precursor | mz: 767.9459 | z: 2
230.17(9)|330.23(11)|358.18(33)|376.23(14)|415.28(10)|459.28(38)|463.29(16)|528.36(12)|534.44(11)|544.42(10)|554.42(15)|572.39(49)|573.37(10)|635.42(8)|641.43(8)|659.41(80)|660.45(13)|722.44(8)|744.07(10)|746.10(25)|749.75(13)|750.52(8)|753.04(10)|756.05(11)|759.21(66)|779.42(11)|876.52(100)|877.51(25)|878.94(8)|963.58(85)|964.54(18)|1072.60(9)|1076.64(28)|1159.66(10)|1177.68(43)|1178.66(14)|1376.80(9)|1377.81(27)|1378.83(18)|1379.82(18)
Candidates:
#1 [TMT6plex]-QTISPGSTASK[TMT6plex] - almost certain
Mods: a TMT 6/10/11-plex tag on the N-terminus and a TMT 6/10/11-plex tag on K11
Molecular formula: C60[13C]8H117N15[15N]2O22
Calculated monoisotopic mass: 1533.8768 Da
Mass error: +0.3 ppm
Matched intensity: 80%
Bond coverage: 10 of 10
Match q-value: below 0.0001
Protein: Neuron navigator 3 (NAV3, Q8IVL0)
Position in protein: 539-549
Measured neutral mass: 1533.877 Da
Order taken from the database: none
Fragment annotation:
| m/z | ion |
|---|---|
| 330.23 | a1 |
| 358.18 | b1 |
| 376.23 | y1 |
| 459.28 | b2 |
| 463.29 | y2 |
| 534.44 | y3 |
| 544.42 | a3 |
| 554.42 | b3-H2O |
| 572.39 | b3 |
| 573.37 | b3 isotope |
| 635.42 | y4 |
| 641.43 | b4-H2O |
| 659.41 | b4 |
| 660.45 | b4 isotope |
| 722.44 | y5 |
| 759.21 | precursor-H2O++ |
| 779.42 | y6 |
| 876.52 | y7 |
| 877.51 | y7 isotope |
| 963.58 | y8 |
| 964.54 | y8 isotope |
| 1072.60 | b9 |
| 1076.64 | y9 |
| 1159.66 | b10 |
| 1177.68 | y10 |
| 1178.66 | y10 isotope |

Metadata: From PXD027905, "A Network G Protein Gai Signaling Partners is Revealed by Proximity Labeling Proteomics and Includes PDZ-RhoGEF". This one is from Homo sapiens. Protease for the digest: trypsin. Acquired on Orbitrap Fusion with CID. Expect fragment mass errors of up to 0.5 m/z.